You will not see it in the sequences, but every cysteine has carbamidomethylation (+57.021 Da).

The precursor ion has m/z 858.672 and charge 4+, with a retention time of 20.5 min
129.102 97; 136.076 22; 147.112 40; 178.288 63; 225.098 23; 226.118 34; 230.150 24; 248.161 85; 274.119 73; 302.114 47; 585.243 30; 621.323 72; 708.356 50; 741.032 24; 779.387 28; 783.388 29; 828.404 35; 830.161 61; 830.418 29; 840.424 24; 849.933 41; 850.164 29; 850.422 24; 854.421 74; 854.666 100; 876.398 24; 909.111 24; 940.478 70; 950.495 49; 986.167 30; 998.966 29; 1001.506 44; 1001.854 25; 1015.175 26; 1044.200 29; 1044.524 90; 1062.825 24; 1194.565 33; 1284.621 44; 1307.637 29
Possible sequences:
  DWSSHSTICRPVQQSLNKLEDNKSPFETK: 0.90
Calculated monoisotopic mass: 3430.6576 Da
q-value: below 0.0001
Source protein: Tudor domain-containing protein 1 (Tdrd1, Q99MV1)
Protein positions: 191-219
Protein's organism: Mus musculus
Observed mass: 3430.659 Da
Peak annotations: parent-NH3⁴⁺ iso1 = 854.67, y1-H2O = 129.10, y18-NH3²⁺ = 1044.52, y2 = 248.16, parent-NH3⁴⁺ = 854.42, a2 = 274.12, y5 = 621.32, y24³⁺ = 940.48, y6 = 708.36, y8 = 950.50, b2 = 302.11, y1 = 147.11, y10 = 1194.57, y25³⁺ = 986.17, b17²⁺ = 998.97, y27³⁺ = 1044.20, y11 = 1307.64, y27⁴⁺ = 783.39, y26³⁺ = 1015.18, y2-H2O = 230.15, b15-H2O²⁺ = 876.40, SH internal = 225.10

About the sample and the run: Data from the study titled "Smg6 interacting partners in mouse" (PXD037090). The sample comes from Mus musculus. The sample was digested using trypsin. Spectra were recorded on LTQ Orbitrap Elite using HCD fragmentation.